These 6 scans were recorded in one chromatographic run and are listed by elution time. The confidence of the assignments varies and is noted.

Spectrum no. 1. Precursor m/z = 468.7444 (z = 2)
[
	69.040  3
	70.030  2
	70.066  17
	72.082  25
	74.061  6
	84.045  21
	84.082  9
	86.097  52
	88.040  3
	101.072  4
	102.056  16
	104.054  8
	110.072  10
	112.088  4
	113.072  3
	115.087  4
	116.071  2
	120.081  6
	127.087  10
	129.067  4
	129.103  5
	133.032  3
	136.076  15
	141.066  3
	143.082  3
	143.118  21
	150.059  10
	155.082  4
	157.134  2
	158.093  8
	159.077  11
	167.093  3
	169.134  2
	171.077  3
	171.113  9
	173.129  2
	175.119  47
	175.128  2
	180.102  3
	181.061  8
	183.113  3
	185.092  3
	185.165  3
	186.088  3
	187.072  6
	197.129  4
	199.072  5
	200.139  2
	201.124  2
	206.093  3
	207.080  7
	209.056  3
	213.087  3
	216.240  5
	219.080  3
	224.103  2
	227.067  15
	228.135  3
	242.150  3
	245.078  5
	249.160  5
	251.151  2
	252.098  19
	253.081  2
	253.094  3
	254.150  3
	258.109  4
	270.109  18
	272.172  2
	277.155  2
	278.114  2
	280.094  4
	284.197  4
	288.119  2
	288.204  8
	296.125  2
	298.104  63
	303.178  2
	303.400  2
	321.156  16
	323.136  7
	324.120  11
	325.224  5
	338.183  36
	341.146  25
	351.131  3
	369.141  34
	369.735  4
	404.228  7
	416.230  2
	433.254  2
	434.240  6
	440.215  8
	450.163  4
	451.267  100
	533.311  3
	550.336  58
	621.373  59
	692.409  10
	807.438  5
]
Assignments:
y_3	451.267
b_3-H2O	298.104
y_5	621.373
y_4	550.336
immonium L/I	86.097
y_1	175.119
y_2	338.183
b_4-H2O	369.141
immonium V	72.082
immonium E-H2O	84.045
internal-AV-CO	143.118
a_1	102.056
y_2-NH3	321.156
immonium Y	136.076
b_2-H2O	227.067
internal-N[+0.9840]A-CO	159.077
y_6	692.409
internal-AV	171.113
y_1-NH3	158.093
internal-N[+0.9840]A	187.072
y_3-NH3	434.240
b_2	245.078
internal-LY-CO	249.160
y_7	807.438
immonium R-NH3	112.088
internal-AVL	284.197
internal-AA-CO	115.087
internal-N[+0.9840]AA	258.109
internal-AAV	242.150
y_4-NH3	533.311
internal-AA	143.082
y_3-H2O	433.254
a_3	288.119
internal-LY	277.155
Possible peptides:
* EN[+0.9840]AAVLYR - 0.99
Mods: deamidation on N2
Calculated mass: 935.4712 Da
Error: +3.2 ppm
Share of listed intensity explained: 67%
From protein: Transcription initiation factor IIB (tfb, Q6M176)
Protein's organism: Methanococcus maripaludis
Measured neutral mass: 935.474 Da

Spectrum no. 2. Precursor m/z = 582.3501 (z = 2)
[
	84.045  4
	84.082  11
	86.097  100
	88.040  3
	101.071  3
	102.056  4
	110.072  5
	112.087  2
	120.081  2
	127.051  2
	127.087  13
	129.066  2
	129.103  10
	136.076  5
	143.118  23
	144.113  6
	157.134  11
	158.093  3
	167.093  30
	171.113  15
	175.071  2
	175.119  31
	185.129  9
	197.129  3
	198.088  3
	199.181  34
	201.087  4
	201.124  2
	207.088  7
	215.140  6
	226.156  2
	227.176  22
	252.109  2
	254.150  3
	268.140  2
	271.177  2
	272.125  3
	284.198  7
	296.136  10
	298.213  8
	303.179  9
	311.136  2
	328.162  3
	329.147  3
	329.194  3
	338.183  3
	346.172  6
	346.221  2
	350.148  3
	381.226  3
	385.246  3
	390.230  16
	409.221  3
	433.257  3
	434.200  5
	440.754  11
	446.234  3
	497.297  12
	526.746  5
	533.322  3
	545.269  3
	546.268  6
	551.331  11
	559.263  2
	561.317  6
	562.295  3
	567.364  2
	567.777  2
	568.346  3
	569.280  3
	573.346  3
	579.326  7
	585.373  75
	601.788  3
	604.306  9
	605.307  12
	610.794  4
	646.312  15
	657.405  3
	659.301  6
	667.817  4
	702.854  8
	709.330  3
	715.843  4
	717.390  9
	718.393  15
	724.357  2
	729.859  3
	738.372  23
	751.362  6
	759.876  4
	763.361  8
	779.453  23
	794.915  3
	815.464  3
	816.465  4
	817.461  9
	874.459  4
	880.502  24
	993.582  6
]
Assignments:
immonium L/I	86.097
y_5	585.373
internal-II-CO	199.181
y_1	175.119
y_7	880.502
y_6	779.453
a_2	143.118
internal-II	227.176
y_6(2+)	390.230
b_2	171.113
y_8(2+)	497.297
y_7(2+)	440.754
a_5	551.331
internal-TH[+57.0215]	296.136
b_5	579.326
b_3	284.198
y_8	993.582
internal-IT	215.140
b_5-H2O	561.317
immonium H	110.072
y_6-H2O(2+)	381.226
precursor-H2O(2+)	573.346
internal-ITH[+57.0215]	409.221
y_5-NH3	568.346
y_1-NH3	158.093
b_4	385.246
internal-IT-H2O	197.129
internal-TH[+57.0215]-CO	268.140
internal-TV	201.124
immonium R-NH3	112.087
y_2-NH3	271.177
y_5-H2O	567.364
Possible peptides:
* GIITH[+57.0215]PTVLR - 0.90
Mods: carbamidomethylation on H5
Calculated mass: 1162.6822 Da
Error: +2.9 ppm
Share of listed intensity explained: 55%
Measured neutral mass: 1162.686 Da

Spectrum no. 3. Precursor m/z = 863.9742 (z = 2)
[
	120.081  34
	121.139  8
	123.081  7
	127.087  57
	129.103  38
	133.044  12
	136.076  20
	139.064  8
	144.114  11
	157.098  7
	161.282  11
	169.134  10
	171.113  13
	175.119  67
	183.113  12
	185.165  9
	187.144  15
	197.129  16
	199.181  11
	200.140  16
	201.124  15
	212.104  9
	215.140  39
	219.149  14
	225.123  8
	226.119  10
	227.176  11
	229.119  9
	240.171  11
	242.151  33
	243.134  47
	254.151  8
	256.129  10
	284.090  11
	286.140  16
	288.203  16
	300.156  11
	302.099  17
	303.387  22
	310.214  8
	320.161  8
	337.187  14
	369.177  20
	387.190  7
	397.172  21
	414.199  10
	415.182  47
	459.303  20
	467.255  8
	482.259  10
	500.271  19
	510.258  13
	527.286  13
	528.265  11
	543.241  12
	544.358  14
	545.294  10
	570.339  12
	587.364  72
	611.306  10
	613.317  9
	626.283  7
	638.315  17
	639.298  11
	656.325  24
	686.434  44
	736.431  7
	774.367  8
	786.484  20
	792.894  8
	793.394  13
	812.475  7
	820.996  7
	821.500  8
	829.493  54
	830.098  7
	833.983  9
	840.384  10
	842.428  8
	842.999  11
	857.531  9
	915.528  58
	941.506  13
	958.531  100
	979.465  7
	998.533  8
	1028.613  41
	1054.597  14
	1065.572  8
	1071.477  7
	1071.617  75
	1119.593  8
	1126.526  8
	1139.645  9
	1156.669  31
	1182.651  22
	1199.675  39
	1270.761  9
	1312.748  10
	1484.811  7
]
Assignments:
y_8	958.531
y_9	1071.617
y_1	175.119
y_7	829.493
b_4	415.182
b_2	243.134
a_2	215.140
y_10	1199.675
b_6	656.325
y_10-NH3	1182.651
b_4-H2O	397.172
a_5	500.271
internal-EGD	302.099
b_6-H2O	638.315
internal-GDL	286.140
y_2	288.203
y_5	544.358
y_9-NH3	1054.597
y_8-NH3	941.506
b_5-H2O	510.258
b_3	300.156
b_5	528.265
internal-EGD-H2O	284.090
b_6-NH3	639.298
internal-GDLQ	414.199
b_2-H2O	225.123
y_13	1484.811
a_4	387.190
Possible peptides:
* LEGDLQIEE[+57.0215]VGAKLR - 0.65
* LEGDLQIEEVGAK[+57.0215]LR - 0.10
Measured neutral mass: 1725.934 Da

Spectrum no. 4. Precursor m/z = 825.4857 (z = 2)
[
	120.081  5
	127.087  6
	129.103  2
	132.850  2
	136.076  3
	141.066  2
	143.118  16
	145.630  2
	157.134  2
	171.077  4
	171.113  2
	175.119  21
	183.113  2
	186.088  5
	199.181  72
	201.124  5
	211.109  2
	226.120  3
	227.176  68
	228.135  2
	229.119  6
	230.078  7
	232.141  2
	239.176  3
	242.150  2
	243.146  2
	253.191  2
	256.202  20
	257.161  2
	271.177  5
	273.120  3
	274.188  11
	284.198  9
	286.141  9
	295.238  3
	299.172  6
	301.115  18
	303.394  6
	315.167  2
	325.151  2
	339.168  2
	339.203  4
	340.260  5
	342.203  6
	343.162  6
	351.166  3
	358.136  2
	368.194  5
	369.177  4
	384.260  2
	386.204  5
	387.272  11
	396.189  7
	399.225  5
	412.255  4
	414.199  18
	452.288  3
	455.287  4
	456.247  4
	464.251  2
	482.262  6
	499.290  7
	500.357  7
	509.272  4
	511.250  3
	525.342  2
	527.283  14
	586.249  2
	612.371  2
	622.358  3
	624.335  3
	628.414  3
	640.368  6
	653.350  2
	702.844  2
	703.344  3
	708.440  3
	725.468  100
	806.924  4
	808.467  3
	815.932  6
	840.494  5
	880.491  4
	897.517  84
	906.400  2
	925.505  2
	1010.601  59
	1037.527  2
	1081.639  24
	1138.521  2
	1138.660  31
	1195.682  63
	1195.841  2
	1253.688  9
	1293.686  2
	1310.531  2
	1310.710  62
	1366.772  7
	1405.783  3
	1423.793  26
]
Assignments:
y_6	725.468
y_7	897.517
a_2	199.181
b_2	227.176
y_11	1195.682
y_12	1310.710
y_8	1010.601
y_10	1138.660
y_13	1423.793
y_9	1081.639
y_1	175.119
internal-DGGA	301.115
internal-GAID[+57.0215]	414.199
y_2	274.188
y_3	387.272
internal-ID[+57.0215]	286.141
internal-DGG	230.078
y_4	500.357
internal-LD	229.119
internal-LLD	342.203
b_7	640.368
internal-GGAI	299.172
internal-LDGG	343.162
internal-GGA	186.088
internal-LD-CO	201.124
b_3	340.260
internal-LLDG	399.225
internal-PQL	339.203
b_4	455.287
y_7-NH3	880.491
internal-PQLI	452.288
y_6-NH3	708.440
internal-PQ	226.120
internal-ID[+57.0215]PQ	511.250
b_7-H2O	622.358
y_5	628.414
y_13-H2O	1405.783
a_7	612.371
y_2-NH3	257.161
y_12-NH3	1293.686
b_9	925.505
internal-QL	242.150
Possible peptides:
* LLLDGGAID[+57.0215]PQLIVR - 0.75
Measured neutral mass: 1648.957 Da

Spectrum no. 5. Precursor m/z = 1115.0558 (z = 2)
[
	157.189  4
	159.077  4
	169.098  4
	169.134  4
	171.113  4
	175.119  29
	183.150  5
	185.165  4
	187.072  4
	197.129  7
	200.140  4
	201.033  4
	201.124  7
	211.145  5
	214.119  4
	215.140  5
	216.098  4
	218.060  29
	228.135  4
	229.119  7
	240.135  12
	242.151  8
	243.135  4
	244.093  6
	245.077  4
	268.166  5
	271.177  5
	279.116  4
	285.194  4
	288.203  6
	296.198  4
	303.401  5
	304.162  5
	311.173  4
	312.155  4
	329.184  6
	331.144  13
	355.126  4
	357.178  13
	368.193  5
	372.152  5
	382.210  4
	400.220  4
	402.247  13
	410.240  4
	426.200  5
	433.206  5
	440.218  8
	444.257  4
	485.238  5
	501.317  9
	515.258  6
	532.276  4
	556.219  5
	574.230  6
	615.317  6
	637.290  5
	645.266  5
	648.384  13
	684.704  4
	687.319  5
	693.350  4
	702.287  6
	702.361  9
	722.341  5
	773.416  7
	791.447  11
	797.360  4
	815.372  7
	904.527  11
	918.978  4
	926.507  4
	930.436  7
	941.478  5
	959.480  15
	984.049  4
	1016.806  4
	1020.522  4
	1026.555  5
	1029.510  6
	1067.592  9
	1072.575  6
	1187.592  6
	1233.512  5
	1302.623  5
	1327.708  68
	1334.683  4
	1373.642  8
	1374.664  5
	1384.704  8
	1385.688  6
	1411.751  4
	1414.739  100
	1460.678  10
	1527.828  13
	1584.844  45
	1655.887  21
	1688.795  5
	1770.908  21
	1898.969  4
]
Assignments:
y_11	1414.739
y_10	1327.708
y_13	1584.844
b_2	218.060
y_1	175.119
y_14	1655.887
y_15	1770.908
y_5	648.384
y_12	1527.828
b_3	331.144
internal-LQD	357.178
y_3	402.247
y_6	791.447
y_7	904.527
y_8	1067.592
y_4	501.317
internal-LQ	242.151
internal-YYL	440.218
internal-IS	201.124
b_8	815.372
y_2	288.203
internal-AGIS	329.184
b_5	574.230
internal-QD	244.093
b_7	702.287
y_16-NH3(2+)	941.478
y_2-NH3	271.177
internal-QDAG	372.152
b_6	645.266
b_5-H2O	556.219
internal-NI-CO	200.140
internal-DA	187.072
internal-NI	228.135
internal-VN	214.119
internal-DA-CO	159.077
internal-QD-CO	216.098
b_8-H2O	797.360
internal-GI	171.113
y_16	1898.969
Possible peptides:
* GC[+57.0215]LQDAGISPYYLE[+14.0157]FVNIR - 0.90
Mods: carbamidomethylation on C2 and methylation on E14
Calculated mass: 2228.0936 Da
Error: +1.6 ppm
Share of listed intensity explained: 63%
From protein: H(2)/formate:CoB-CoM heterodisulfide,ferredoxin reductase subunit A (hdrA, Q6LWL2)
Protein's organism: Methanococcus maripaludis
Measured neutral mass: 2228.097 Da

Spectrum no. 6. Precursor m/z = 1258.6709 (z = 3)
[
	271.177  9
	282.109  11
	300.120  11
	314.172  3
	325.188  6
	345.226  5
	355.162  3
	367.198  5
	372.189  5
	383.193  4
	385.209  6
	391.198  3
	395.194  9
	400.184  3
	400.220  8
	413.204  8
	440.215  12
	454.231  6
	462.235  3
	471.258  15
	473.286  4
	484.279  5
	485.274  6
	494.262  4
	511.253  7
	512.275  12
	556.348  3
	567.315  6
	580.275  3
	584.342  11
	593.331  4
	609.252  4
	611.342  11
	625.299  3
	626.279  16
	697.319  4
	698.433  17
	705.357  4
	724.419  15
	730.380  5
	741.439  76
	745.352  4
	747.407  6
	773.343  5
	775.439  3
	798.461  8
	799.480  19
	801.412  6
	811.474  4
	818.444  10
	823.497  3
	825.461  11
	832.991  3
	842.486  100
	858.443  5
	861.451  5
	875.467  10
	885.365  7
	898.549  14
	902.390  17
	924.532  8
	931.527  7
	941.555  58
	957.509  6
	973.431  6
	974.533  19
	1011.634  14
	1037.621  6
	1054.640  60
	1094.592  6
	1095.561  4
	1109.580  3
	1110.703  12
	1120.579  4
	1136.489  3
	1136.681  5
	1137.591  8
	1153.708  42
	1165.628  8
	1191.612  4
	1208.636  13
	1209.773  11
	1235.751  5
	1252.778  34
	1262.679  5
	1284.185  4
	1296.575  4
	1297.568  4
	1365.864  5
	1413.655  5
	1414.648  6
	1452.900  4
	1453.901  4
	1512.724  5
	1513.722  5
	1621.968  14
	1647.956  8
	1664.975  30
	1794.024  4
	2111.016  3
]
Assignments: nothing assigned
Possible peptides: none found
Measured neutral mass: 3772.991 Da

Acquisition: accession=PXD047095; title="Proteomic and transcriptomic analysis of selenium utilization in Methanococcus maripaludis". The sample under study is from Methanococcus maripaludis. Recorded for this sample: strain: JJ (DSM 2067); genome: CP026606; material: cells; medium: McSe medium. The sample was digested using trypsin. Fragment spectra were generated by HCD and measured on Q Exactive.